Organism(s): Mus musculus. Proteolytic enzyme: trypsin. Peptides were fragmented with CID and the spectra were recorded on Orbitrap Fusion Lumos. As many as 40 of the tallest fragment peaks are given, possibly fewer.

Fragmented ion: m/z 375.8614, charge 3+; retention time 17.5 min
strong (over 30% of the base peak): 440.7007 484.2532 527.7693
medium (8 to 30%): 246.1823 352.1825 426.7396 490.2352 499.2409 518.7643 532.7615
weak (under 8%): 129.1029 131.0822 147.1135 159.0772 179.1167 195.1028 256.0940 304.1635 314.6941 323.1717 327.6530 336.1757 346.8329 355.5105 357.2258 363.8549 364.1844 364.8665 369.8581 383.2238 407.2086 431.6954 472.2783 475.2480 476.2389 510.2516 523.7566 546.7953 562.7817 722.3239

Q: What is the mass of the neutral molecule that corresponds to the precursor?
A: It comes to 1124.562 Da, via (m/z − 1.00728) × 3.

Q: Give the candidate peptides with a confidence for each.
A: ASDSHRPEVK
Match confidence: almost certain, 99%

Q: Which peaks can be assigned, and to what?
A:
ion	m/z
y1-H2O	129.10
a2	131.08
y1	147.11
b2	159.08
y2	246.18
b3-H2O	256.09
y5++	314.69
y8+++	323.17
b6++	327.65
y9+++	352.18
prec-H2O+++	369.86
y6++	383.22
y7++	426.74
b8-H2O++	431.70
b8++	440.70
y4	472.28
y8-H2O++	475.25
y8++	484.25
b9++	490.24
y9-H2O++	518.76
y9++	527.77